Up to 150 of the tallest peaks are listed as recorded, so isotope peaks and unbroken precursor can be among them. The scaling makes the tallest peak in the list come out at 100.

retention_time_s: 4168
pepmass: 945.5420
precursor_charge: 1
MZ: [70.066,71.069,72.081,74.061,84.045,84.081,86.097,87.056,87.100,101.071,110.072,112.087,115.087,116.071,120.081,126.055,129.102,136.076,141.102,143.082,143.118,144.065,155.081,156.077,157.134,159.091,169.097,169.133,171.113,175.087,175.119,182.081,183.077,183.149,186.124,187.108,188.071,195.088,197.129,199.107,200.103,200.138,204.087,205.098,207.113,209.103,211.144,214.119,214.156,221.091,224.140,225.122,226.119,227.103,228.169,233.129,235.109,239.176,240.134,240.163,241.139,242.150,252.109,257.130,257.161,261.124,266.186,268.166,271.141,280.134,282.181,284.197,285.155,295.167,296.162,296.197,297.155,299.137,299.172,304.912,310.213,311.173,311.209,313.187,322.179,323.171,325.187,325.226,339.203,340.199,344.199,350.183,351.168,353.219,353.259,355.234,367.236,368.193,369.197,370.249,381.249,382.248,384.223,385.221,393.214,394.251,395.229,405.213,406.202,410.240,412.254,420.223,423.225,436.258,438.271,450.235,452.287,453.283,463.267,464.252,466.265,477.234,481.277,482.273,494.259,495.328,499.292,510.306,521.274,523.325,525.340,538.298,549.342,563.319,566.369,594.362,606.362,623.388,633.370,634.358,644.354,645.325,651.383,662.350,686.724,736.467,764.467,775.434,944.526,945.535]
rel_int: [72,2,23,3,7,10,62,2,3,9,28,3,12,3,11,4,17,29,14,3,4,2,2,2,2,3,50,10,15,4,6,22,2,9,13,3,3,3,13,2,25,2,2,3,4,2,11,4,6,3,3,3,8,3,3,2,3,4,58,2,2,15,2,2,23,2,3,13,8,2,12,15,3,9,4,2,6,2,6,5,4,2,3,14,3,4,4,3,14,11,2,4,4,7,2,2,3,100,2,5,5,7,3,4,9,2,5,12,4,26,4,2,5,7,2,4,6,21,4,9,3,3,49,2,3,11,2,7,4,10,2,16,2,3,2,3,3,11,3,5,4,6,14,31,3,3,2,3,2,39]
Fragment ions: imm. P = 70.066; imm. P M+1 = 71.069; imm. Q-NH3 = 84.045; imm. L/I = 86.097; imm. L/I M+1 = 87.100; imm. Q = 101.071; imm. Y = 136.076; a2 = 143.118; b2 = 171.113; y1 = 182.081; internal PAA = 240.134; internal PAA M+1 = 241.139; internal AAQ = 271.141; internal LPA = 282.181; b3 = 284.197; y2 = 295.167; internal AQL = 313.187; internal LPAA = 353.219; internal PAAQ = 368.193; internal PAAQ M+1 = 369.197; b4 = 381.249; internal AAQL = 384.223; y3-H2O = 405.213; y3 = 423.225; b5 = 452.287; y4-NH3 = 477.234; internal PAAQL = 481.277; y4 = 494.259; a6 = 495.328; b6 = 523.325; a7 = 623.388; b7-H2O = 633.370; b7-NH3 = 634.358; y6-NH3 = 645.325; b7 = 651.383; y6 = 662.350; a8 = 736.467; b8 = 764.467; y7 = 775.434; parent = 945.535
Rank 1: GLLPAAQLY - 99%
Modified residues: none | Formula: C45H72N10O12 | Monoisotopic mass: 944.5331 Da | Share of listed intensity explained: 49%

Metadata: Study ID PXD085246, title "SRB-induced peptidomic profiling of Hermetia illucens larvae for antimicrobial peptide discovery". The material is from Hermetia illucens. The study looks for antimicrobial peptides that black soldier fly larvae make when challenged with the sulfate-reducing bacterium Desulfovibrio vulgaris. Fifth-instar larvae injected with D. vulgaris were compared with untreated control larvae by peptidomics, and upregulated peptides were screened as antimicrobial candidates. Whole larvae collected 24 h after injection were ground in liquid nitrogen and lysed in 8 M urea with protease inhibitor, sonicated and centrifuged; peptides were collected by ultrafiltration and analysed by EASY-nLC 1200 nanoLC-MS/MS on a Q Exactive HF-X. The sample: material: whole larvae; time: fifth-instar larvae, 24 h after challenge; treatment: untreated control; extract: 8 M urea lysate, ultrafiltration filtrate (peptides). No digest: the peptides were measured without adding a protease. The peptide ions were fragmented by HCD; the mass spectrometer was Q Exactive HF-X.